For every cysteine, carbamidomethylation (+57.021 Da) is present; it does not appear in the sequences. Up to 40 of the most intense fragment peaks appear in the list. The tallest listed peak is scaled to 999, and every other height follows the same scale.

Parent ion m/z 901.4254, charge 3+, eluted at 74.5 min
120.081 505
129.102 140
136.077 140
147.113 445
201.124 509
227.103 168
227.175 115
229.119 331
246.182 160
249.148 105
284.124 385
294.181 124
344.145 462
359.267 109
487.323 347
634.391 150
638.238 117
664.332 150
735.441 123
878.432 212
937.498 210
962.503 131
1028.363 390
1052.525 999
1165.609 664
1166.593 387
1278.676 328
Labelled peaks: y1 +K 147.113; y2 +V 246.182; y3 +L 359.267; y5 +GA 487.323; y6 +F 634.391; y7 +T 735.441; y9 +SD 937.498; y10 +D 1052.525; y11 +L 1165.609; y12 +L 1278.676; b2 +DL 229.119; b3 +D 344.145; b5 +FM[Oxidation] 638.238; b8 +QDM[Oxidation] 1028.363; y1-H2O 129.102; a2 201.124; internal-PE 227.103; internal-LL 227.175; internal-PEG 284.124; imm(F) 120.081
Peptide call: DLDFM[Oxidation]QDM[Oxidation]PEGLLLDSDTFGALVK
Assignment confidence: 99%
Runners-up: nothing close
Mods: oxidation on M5 and oxidation on M8
Chemical formula: C118H184N26O42S2
Monoisotopic mass: 2701.2503 Da
Error: +1.5 ppm
Matched intensity: 84%
Protein: Phosphatidylinositol 4-phosphate 5-kinase type-1 gamma (Pip5k1c, O70161)
Protein positions: 277-300
Taxon: Mus musculus
Observed mass: 2701.254 Da
Order not shown by the fragments: D1-L2, F4-M5, Q6-M8, P9-L12, S16-D17, G20-A21

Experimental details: Sample organism: Mus musculus. The sample: material: brain lysate; extract: RNA pulldown eluate (biotin elution). Enzyme used for proteolysis: trypsin. The data come from Q Exactive HF.